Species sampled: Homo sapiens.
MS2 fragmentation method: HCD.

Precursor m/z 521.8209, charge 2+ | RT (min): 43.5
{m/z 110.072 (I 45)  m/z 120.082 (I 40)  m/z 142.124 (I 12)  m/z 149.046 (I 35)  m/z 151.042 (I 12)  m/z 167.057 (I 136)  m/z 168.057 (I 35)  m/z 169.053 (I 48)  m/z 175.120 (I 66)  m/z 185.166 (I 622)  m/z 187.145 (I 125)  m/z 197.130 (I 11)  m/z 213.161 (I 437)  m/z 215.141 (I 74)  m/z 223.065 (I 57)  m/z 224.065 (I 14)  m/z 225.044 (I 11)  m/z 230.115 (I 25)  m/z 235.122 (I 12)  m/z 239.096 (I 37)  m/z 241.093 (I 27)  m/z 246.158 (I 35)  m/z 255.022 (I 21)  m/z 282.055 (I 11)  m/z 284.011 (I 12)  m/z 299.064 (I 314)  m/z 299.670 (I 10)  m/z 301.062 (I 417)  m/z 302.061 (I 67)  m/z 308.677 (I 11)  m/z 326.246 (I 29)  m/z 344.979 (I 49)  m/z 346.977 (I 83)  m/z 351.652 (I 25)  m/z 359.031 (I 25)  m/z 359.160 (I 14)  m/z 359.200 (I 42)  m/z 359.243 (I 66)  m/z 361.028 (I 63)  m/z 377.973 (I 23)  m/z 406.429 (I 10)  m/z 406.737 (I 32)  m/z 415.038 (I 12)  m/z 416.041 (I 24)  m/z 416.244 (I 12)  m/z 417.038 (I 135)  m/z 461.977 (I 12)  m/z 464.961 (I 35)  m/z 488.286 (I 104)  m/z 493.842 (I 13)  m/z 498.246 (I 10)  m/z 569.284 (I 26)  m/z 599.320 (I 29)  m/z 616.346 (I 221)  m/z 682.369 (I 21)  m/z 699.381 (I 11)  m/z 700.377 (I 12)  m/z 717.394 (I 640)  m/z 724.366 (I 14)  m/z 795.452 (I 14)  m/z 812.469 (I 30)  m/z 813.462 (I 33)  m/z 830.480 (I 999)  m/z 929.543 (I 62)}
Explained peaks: 175.12 = y1+ +R | 246.16 = y2+ +A | 359.24 = y3+ +L | 488.29 = y4+ +E | 616.35 = y5+ +Q | 308.68 = y5++ | 717.39 = y6+ +T | 359.20 = y6++ | 830.48 = y7+ +I | 929.54 = y8+ +V | 213.16 = b2+ +LV | 326.25 = b3+ +I | 599.32 = y5-NH3+ | 299.67 = y5-H2O++ | 699.38 = y6-H2O+ | 812.47 = y7-H2O+ | 406.74 = y7-H2O++ | 185.17 = a2+ | 187.15 = int. IT-CO | 197.13 = int. IT-H2O | 215.14 = int. IT | 230.12 = int. TQ | 359.16 = int. TQE
Candidate peptides:
- LVITQELAR (0.99)
Molecular formula: C46H83N13O14; Calculated mass: 1041.6182 Da; Precursor mass error: +8.6 ppm; Bond coverage: 8 of 8; Protein: Cilia- and flagella-associated protein 46 (CFAP46, Q8IYW2); Location: 3-11; Precursor neutral mass: 1041.627 Da